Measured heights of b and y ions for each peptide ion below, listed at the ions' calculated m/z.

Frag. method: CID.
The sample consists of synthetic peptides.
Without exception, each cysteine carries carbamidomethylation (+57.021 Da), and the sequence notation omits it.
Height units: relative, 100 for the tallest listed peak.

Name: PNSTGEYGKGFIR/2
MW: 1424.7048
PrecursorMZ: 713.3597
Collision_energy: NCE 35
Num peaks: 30
212.10 9 b2
288.20 11 y2
299.14 16 b3
339.21 8 y6(2+)
400.18 7 b4
420.74 6 y7(2+)
435.27 9 y3
457.20 11 b5
485.26 6 y8(2+)
492.29 60 y4
496.23 2 b10(2+)
564.30 15 y10(2+)
586.25 25 b6
607.81 73 y11(2+)
620.39 27 y5
626.30 9 b12(2+)
664.83 95 y12(2+)
677.41 100 y6
749.31 10 b7
806.33 6 b8
840.47 79 y7
934.43 25 b9
969.52 23 y8
991.45 8 b10
1026.54 69 y9
1127.58 37 y10
1138.52 6 b11
1214.62 45 y11
1251.60 18 b12
1328.66 4 y12

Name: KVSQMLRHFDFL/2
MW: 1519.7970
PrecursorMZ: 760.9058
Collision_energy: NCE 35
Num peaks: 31
228.17 1 b2
279.17 3 y2
315.20 1 b3
344.20 1 b6(2+)
394.20 1 y3
422.25 1 b7(2+)
443.26 1 b4
474.26 1 y7(2+)
490.78 3 b8(2+)
539.78 1 y8(2+)
541.27 4 y4
564.31 21 b9(2+)
574.30 3 b5
603.81 2 y9(2+)
621.82 100 b10(2+)
647.32 16 y10(2+)
678.32 13 y5
687.39 8 b6
695.36 69 b11(2+)
696.86 14 y11(2+)
834.43 11 y6
843.49 14 b7
947.51 10 y7
980.55 11 b8
1078.55 8 y8
1127.61 2 b9
1206.61 3 y9
1242.64 3 b10
1293.64 12 y10
1389.71 1 b11
1392.71 6 y11

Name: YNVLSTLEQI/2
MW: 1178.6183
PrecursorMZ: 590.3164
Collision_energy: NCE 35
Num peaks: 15
260.16 9 y2
278.11 7 b2
377.18 25 b3
389.20 21 y3
490.27 88 b4
502.29 45 y4
577.30 48 b5
603.33 46 y5
678.35 26 b6
690.37 100 y6
791.43 26 b7
803.45 21 y7
902.52 9 y8
920.47 17 b8
1048.53 40 b9

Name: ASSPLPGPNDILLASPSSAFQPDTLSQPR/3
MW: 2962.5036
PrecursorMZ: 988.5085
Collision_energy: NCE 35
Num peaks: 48
343.16 1 b4
351.20 1 y6(2+)
400.23 2 y3
408.71 1 y7(2+)
456.25 11 b5
457.24 7 y8(2+)
487.26 12 y4
521.27 4 y9(2+)
594.80 3 y10(2+)
600.35 5 y5
610.32 4 b7
630.32 5 y11(2+)
673.84 5 y12(2+)
701.39 5 y6
707.37 3 b8
717.35 4 y13(2+)
765.88 27 y14(2+)
809.40 64 y15(2+)
816.42 5 y7
821.42 4 b9
844.92 22 y16(2+)
901.46 44 y17(2+)
913.47 100 y8
936.44 7 b10
958.00 7 y18(2+)
1041.53 25 y9
1049.53 5 b11
1072.06 3 y20(2+)
1162.61 18 b12
1177.60 5 y22(2+)
1188.60 28 y10
1206.11 8 y23(2+)
1259.64 13 y11
1275.69 17 b13
1311.18 4 y25(2+)
1346.67 64 y12
1346.73 64 b14
1433.70 23 y13
1433.76 23 b15
1446.74 1 y28(2+)
1530.75 8 y14
1530.82 8 b16
1617.79 4 y15
1617.85 4 b17
1688.82 1 y16
1775.92 3 b19
1801.91 2 y17
1922.99 2 b20

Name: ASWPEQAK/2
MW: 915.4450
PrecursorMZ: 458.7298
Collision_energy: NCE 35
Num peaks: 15
147.11 9 y1
159.08 1 b2
218.15 42 y2
238.13 1 y4(2+)
345.16 6 b3
346.21 7 y3
423.21 7 y7(2+)
442.21 9 b4
475.25 1 y4
571.25 12 b5
572.30 2 y5
699.31 100 b6
758.38 1 y6
770.35 37 b7
845.42 1 y7

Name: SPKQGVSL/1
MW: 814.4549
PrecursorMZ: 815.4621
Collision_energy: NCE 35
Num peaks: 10
313.19 4 b3
318.20 1 y3
375.22 1 y4
441.25 11 b4
498.27 3 b5
503.28 10 y5
597.34 50 b6
631.38 100 y6
684.37 23 b7
728.43 3 y7

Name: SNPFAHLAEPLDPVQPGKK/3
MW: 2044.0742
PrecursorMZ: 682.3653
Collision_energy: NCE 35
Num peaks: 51
202.08 2 b2
215.14 1 y4(2+)
275.21 1 y2
279.17 1 y5(2+)
299.14 1 b3
332.23 1 y3
377.23 37 y7(2+)
384.20 3 b7(2+)
429.28 13 y4
434.75 8 y8(2+)
446.20 1 b4
484.24 2 b9(2+)
491.29 1 y9(2+)
517.24 2 b5
532.76 5 b10(2+)
539.82 21 y10(2+)
557.34 3 y5
589.30 7 b11(2+)
604.34 4 y11(2+)
639.86 5 y12(2+)
646.82 14 b12(2+)
654.30 9 b6
656.41 9 y6
695.34 1 b13(2+)
696.40 4 y13(2+)
744.88 1 b14(2+)
753.46 42 y7
764.93 7 y14(2+)
767.38 6 b7
800.45 11 y15(2+)
808.91 3 b15(2+)
838.42 5 b8
857.43 1 b16(2+)
868.49 21 y8
873.98 4 y16(2+)
885.94 2 b17(2+)
922.51 100 y17(2+)
967.46 25 b9
979.53 1 y18(2+)
981.57 3 y9
1064.52 1 b10
1078.63 5 y10
1177.60 3 b11
1207.67 1 y11
1278.71 1 y12
1292.63 11 b12
1391.79 1 y13
1488.75 1 b14
1528.85 1 y14
1599.89 1 y15
1616.81 1 b15

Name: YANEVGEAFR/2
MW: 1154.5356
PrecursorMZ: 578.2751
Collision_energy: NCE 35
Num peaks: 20
175.12 9 y1
235.11 19 b2
290.15 1 y5(2+)
322.19 19 y2
339.68 1 y6(2+)
349.15 17 b3
393.22 75 y3
404.20 1 y7(2+)
461.22 33 y8(2+)
478.19 57 b4
496.74 6 y9(2+)
522.27 21 y4
634.28 6 b6
678.36 100 y6
763.33 4 b7
807.40 28 y7
834.36 5 b8
921.44 61 y8
981.43 8 b9
992.48 8 y9

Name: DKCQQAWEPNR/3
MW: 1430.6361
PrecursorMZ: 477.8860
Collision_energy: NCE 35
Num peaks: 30
145.08 1 y2(2+)
175.12 2 y1
193.61 8 y3(2+)
244.13 6 b2
258.13 6 y4(2+)
266.61 1 b4(2+)
289.16 4 y2
330.64 10 b5(2+)
351.17 31 y5(2+)
366.16 39 b6(2+)
386.21 100 y3
404.16 4 b3
450.72 22 y7(2+)
459.20 33 b7(2+)
514.75 6 y8(2+)
515.26 75 y4
523.72 71 b8(2+)
532.22 4 b4
572.25 1 b9(2+)
594.76 15 y9(2+)
629.27 1 b10(2+)
658.81 6 y10(2+)
660.28 11 b5
701.34 60 y5
731.31 20 b6
772.37 10 y6
900.43 1 y7
917.39 5 b7
1028.49 1 y8
1046.44 3 b8